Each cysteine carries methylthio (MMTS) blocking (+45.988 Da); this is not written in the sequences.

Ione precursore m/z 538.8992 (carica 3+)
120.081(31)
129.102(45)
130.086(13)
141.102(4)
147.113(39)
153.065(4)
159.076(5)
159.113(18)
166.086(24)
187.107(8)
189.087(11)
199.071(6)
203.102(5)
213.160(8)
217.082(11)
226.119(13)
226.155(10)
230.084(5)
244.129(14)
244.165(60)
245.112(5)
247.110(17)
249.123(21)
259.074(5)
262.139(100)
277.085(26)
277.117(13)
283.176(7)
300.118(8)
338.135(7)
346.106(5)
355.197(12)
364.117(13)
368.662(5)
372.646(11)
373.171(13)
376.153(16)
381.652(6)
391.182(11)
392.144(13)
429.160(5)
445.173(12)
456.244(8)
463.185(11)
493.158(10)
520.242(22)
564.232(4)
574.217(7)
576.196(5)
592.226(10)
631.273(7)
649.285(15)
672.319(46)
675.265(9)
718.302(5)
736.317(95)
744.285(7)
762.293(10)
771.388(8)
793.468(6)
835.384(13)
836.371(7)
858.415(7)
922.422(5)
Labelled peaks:
* 147.113 = y1+ +K
* 244.165 = y2+ +P
* 187.107 = y3++ +E
* 520.242 = y4+ +M(ox)
* 649.285 = y5+ +E
* 736.317 = y6+ +S
* 368.662 = y6++
* 835.384 = y7+ +V
* 922.422 = y8+ +S
* 247.110 = b2+ +VM(ox)
* 376.153 = b3+ +E
* 463.185 = b4+ +S
* 592.226 = b5+ +E
* 129.102 = y1-H2O+
* 130.086 = y1-NH3+
* 226.155 = y2-H2O+
* 355.197 = y3-H2O+
* 456.244 = y4-CH4SO+
* 631.273 = y5-H2O+
* 672.319 = y6-CH4SO+
* 718.302 = y6-H2O+
* 771.388 = y7-CH4SO+
* 858.415 = y8-CH4SO+
* 445.173 = b4-H2O+
* 574.217 = b5-H2O+
* 675.265 = b6-H2O+
* 762.293 = b7-H2O+
* 564.232 = a5+
* 346.106 = internal M(ox)ES-H2O
* 364.117 = internal M(ox)ES
* 493.158 = internal M(ox)ESE
Peptide: VM(ox)ESETSVSEM(ox)EPK
Assignment confidence: near certain
Modified residues: oxidation on M2 and oxidation on M11; Molecular formula: C64H107N15O29S2; Monoisotopic mass: 1613.6801 Da; Share of listed intensity explained: 56%; Taxon: Marchantia polymorpha; Observed mass: 1613.676 Da; Order taken from the database: V1-M2

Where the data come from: organism=Marchantia polymorpha. Proteins were subjected to digestion with trypsin. Instrument = Orbitrap Exploris 480; fragmentation = HCD.